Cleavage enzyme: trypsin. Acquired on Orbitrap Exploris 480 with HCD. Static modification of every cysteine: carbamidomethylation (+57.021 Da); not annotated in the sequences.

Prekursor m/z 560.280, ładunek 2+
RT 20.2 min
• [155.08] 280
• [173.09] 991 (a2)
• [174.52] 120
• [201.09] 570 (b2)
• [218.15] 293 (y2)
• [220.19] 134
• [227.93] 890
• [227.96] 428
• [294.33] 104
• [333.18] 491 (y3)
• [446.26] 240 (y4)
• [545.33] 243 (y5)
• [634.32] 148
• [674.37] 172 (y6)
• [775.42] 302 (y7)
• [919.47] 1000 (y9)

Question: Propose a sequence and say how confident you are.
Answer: AEGSTQ(deam)VIDAK
Confidence in the match: confident

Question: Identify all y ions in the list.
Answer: y2, y3, y4, y5, y6, y7 and y9.

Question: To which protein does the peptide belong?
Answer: Dihydrolipoyl dehydrogenase (DLD, G5C2C6, Heterocephalus glaber), residues 167 to 177.

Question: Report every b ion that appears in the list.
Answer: b2.